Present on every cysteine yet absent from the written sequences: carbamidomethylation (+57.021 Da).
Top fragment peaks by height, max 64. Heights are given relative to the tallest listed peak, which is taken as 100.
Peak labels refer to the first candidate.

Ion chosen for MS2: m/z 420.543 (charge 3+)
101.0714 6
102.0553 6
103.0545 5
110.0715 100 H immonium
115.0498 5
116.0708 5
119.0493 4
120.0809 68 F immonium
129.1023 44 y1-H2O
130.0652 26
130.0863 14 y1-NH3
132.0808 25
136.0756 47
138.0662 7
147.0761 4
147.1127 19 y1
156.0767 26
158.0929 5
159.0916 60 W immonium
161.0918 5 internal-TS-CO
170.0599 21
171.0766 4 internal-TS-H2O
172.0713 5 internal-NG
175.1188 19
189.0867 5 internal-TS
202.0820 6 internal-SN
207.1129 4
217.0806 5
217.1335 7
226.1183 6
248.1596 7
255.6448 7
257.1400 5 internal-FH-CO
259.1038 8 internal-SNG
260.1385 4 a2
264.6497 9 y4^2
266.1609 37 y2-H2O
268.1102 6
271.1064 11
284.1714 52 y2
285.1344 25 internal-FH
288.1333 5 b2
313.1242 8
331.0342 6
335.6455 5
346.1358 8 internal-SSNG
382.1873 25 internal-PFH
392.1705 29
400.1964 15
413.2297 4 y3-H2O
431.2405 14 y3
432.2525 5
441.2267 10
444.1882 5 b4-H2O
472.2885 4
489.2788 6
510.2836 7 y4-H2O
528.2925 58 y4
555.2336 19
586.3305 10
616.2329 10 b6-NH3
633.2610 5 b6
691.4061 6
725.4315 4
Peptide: WTSSNGVPFHK (very strong)
Mods: none
Elemental formula: C58H82N16O16
Calculated monoisotopic mass: 1258.6095 Da
Matched intensity: 61%
Bond coverage: 6 of 10
Precursor neutral mass: 1258.607 Da
Peptide ends: one end was not made by the enzyme
Order not fixed by the main ion series: W1-T2, S3-G6

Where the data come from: This sample is of Arabidopsis thaliana origin. Sample details: genotype: FER-GFP transgenic; treatment: FER-GFP pull-down. Protease used: trypsin. Fragmentation: HCD; instrument: Q Exactive Plus.